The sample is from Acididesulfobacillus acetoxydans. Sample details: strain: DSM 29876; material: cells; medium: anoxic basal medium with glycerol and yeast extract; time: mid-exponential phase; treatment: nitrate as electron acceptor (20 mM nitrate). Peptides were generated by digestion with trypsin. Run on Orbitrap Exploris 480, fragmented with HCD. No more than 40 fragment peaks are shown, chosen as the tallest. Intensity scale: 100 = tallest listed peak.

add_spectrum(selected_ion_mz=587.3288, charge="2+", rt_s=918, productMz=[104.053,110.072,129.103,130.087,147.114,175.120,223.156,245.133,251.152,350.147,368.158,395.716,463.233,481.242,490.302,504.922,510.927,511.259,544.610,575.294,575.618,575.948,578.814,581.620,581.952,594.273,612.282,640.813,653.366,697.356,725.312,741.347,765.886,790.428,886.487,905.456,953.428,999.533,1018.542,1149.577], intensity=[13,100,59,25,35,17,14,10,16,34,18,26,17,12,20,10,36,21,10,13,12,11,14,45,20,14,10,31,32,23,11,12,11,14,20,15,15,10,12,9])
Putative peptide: MREIEQVIR
Estimated confidence: possible
Also possible: none close
Neutral mass: 1172.643 Da
Annotated peaks:
- 175.120: y1
- 886.487: y7
- 999.533: b8
- 578.814: p-NH3(2+)
- 104.053: M immonium
Probable second peptide in the scan: ETHLMMLDHYSQKK (3+, m/z 587.62): y1 147.114, b3 368.158, b4 481.242, y4 490.302, b5 612.282, y5 653.366, y9 1149.577